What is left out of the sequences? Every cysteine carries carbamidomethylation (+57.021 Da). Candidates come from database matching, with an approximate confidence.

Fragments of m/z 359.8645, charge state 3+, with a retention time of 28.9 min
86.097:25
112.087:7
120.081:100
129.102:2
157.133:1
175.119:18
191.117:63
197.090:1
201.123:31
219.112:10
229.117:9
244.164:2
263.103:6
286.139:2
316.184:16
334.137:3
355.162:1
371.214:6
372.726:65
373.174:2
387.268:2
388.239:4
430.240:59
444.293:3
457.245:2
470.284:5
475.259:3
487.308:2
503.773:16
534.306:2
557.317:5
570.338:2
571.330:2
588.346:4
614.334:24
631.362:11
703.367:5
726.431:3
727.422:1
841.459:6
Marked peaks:
86.097: imm(L/I)
112.087: imm(R-NH3)
120.081: imm(F)
175.119: y1
191.117: a2
201.123: internal-DL-CO
219.112: b2
229.117: internal-DL
263.103: internal-FD
286.139: internal-DLG
316.184: y6++
334.137: b3
371.214: y3-NH3
372.726: y7++
388.239: y3
430.240: y8++
470.284: y4-NH3
487.308: y4
503.773: y9++
557.317: y5-NH3
614.334: y6-NH3
631.362: y6
726.431: y7-H2O
727.422: y7-NH3
841.459: y8-H2O
Call: AFDLGSVGRR, probability 99%
Mods: none
Molecular formula: C46H76N16O14
Theoretical neutral mass: 1076.5727 Da
Intensity explained: 94%
Cleavages seen: 7 of 9
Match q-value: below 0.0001
Protein match: Uncharacterized protein (SMACR_06560, A0A8S8ZS49)
Position in protein: 267-276

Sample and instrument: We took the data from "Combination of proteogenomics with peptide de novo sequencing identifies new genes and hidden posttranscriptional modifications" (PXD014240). Sample origin: Sordaria macrospora. Recorded for this sample: strain: R19027 (wild type); genotype: wild type; genome: PRJNA391581; material: mycelium; time: 7 days; medium: BMM liquid medium; method: trypsin digestion, pH 8. The digesting enzyme was trypsin.